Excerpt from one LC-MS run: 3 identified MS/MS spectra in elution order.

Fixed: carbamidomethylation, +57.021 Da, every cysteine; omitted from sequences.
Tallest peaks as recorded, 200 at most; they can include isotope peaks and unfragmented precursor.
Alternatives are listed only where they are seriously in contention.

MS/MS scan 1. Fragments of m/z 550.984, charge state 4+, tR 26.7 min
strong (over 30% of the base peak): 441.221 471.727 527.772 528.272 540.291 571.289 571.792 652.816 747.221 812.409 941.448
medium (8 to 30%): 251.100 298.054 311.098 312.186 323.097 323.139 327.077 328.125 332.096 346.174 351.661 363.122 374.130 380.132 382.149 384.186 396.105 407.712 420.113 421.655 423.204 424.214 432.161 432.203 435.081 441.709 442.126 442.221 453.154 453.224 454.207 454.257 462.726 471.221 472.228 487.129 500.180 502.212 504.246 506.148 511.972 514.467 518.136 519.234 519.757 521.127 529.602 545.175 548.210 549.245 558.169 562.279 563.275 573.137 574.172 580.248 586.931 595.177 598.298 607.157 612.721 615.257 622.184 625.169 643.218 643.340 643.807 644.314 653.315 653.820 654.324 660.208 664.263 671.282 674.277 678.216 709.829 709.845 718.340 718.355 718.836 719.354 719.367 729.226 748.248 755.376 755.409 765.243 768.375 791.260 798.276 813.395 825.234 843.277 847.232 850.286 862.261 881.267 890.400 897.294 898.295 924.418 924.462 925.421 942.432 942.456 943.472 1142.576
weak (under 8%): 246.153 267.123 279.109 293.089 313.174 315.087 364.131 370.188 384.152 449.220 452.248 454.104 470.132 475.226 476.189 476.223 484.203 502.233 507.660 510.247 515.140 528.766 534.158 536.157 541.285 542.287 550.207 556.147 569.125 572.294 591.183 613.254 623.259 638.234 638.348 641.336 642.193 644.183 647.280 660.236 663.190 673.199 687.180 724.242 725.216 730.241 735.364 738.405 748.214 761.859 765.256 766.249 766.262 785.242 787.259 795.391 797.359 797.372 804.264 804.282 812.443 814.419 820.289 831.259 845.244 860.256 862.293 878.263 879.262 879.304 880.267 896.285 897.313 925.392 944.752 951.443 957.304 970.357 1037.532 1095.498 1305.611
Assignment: GNCGDSSSMYSLEGNTVEHR isolated at M+1
Est. probability: 99%
Peak annotations: y11++ = 652.816; y4 = 540.291; y10++ M+1 = 571.792; y7 = 812.409; y8 = 941.448; y10++ = 571.289; y9++ = 527.772; y8++ M+1 = 471.727; y3 = 441.221; y9++ M+1 = 528.272; y8++ = 471.221; y11-H2O++ = 643.807; y8-NH3 = 924.418; b7-H2O = 660.208; y11-H2O++ M+1 = 644.314; b8 = 765.243; y6 = 755.376; y12++ = 718.340; b3 = 332.096; y8++ M+2 = 472.228; y12-NH3++ = 709.829; b9 M+1 = 897.294; y8 M+1 = 942.456; y11++ M+1 = 653.315; b7 = 678.216; y3-H2O = 423.204; b5-NH3 = 487.129; y3 M+1 = 442.221; y10-H2O++ = 562.279; y8-NH3 M+1 = 925.421; b9 M+2 = 898.295; y12++ M+1 = 718.836; b8-NH3 = 748.214; b8 M+1 = 766.249; b9 = 896.285; y13++ = 761.859; y5 = 641.336; b6 = 591.183; b9-H2O = 878.263; b9-H2O M+1 = 879.262; y10++ M+2 = 572.294; y7-NH3 = 795.391; b9-H2O M+2 = 880.267

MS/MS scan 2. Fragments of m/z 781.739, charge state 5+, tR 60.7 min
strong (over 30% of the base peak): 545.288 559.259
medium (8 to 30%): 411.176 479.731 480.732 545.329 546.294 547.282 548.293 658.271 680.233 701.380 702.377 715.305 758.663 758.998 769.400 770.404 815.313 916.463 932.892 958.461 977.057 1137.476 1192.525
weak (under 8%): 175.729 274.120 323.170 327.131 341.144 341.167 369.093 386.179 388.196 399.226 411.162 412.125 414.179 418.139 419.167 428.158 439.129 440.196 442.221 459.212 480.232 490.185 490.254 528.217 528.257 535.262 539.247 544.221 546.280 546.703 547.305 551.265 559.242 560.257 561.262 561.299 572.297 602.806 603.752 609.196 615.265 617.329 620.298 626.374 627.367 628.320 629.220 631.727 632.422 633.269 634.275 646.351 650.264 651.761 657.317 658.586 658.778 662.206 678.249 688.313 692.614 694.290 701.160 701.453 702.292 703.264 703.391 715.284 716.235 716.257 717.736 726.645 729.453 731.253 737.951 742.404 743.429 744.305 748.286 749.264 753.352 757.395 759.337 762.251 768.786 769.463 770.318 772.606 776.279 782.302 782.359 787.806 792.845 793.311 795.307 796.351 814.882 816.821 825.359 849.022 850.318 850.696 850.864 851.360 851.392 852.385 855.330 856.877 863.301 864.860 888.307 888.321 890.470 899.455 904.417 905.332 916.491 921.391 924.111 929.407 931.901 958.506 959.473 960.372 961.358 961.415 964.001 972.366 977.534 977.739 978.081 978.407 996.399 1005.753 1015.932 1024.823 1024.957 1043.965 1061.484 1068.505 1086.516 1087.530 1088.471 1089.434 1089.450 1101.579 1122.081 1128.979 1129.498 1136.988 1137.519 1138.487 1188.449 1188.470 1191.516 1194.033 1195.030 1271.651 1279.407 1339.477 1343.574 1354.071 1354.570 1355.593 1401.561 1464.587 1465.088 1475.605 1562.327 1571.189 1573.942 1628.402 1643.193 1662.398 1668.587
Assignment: TPSICPLFCDYYNPEGQCEWHYQPCGVPCLR isolated at M+1
Est. probability: 85%
Peak annotations: y4 = 545.288; b5 = 559.259; b7 = 769.400; y6 = 701.380; y4 M+1 = 546.294; y8++ = 479.731; y6 M+1 = 702.377; y8 = 958.461; b7 M+1 = 770.404; b10 M+1 = 1192.525; b8 = 916.463; int(NPE) = 341.144; y20+++ = 850.696; b5 M+1 = 560.257; b10 = 1191.516; y19++ = 1194.033; b23-NH3++ = 1465.088; y19+++ = 796.351; y8++ M+1 = 480.232; int(QCE) = 418.139; y18++ = 1136.988; int(PLFCD) M+1 = 634.275; b4 = 399.226; int(CDY) = 439.129; int(PLFCD) = 633.269; int(PCGV) = 414.179; y9-NH3++ = 535.262; b11 = 1354.570; y17++ = 1088.471; b5 M+2 = 561.262; y8 M+1 = 959.473; y4-NH3 = 528.257; b23-H2O++ = 1464.587; y9 = 1086.516; y13++ = 851.392

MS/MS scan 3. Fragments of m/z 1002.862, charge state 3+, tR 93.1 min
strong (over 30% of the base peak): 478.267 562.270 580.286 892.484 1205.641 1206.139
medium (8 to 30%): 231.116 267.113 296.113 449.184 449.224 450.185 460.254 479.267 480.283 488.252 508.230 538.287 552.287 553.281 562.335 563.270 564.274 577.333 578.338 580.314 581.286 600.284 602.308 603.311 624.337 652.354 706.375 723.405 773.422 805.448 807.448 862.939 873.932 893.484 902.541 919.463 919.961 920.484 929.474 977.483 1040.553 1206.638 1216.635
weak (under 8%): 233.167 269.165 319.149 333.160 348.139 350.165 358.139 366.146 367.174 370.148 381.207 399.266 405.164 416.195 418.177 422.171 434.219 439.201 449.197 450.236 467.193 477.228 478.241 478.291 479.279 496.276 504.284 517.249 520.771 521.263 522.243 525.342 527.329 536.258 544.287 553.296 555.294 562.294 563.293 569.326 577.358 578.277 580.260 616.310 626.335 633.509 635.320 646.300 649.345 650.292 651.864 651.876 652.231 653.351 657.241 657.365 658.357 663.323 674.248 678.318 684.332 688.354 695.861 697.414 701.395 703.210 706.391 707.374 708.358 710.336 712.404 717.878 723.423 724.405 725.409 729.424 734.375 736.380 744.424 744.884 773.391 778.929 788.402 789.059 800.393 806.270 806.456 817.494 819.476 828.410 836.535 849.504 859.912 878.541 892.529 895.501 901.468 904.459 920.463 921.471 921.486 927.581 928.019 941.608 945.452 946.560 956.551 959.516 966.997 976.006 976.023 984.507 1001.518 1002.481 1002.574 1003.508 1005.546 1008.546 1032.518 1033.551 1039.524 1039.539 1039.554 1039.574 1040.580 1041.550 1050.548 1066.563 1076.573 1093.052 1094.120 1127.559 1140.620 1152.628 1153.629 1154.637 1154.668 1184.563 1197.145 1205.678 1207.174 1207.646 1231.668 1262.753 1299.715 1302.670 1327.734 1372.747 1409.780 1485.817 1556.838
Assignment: MYATIPELGVQVM(+15.99)FSGLIFSVEVPFSK isolated at M+1
Est. probability: 90%
Peak annotations: y4 = 478.267; b5 = 580.286; b5-H2O = 562.270; y8 = 892.484; y9 M+1 = 1040.553; int(PELGVQ) = 624.337; y7 = 805.448; y6 = 706.375; a5 = 552.287; y5 = 577.333; a2 = 267.113; y8 M+1 = 893.484; b5 M+1 = 581.286; y4-H2O = 460.254; b5-H2O M+1 = 563.270; b8 = 919.463; b4-H2O = 449.184; y4 M+1 = 479.267; y5 M+1 = 578.338; y13 = 1409.780; a4 = 439.201; b12 = 1302.670; y9 M+2 = 1041.550; y3 = 381.207; int(PELGV) = 496.276; y10 = 1152.628; y7 M+1 = 806.456; b3-H2O = 348.139; y14++ = 778.929; b4 = 467.193; y9 = 1039.554; y10 M+1 = 1153.629; b8 M+2 = 921.471; b8 M+1 = 920.463; y10 M+2 = 1154.637; y14 = 1556.838; int(QVM(+15.99)F) = 522.243; y6-H2O = 688.354; b3 = 366.146; a5 M+1 = 553.296; b8-H2O = 901.468; y6 M+1 = 707.374

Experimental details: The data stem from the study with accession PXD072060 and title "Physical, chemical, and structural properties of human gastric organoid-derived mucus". Species in the dataset: Homo sapiens and Sus scrofa domesticus. Digestion protease: trypsin. MS used: Bruker Daltonics timsTOF series.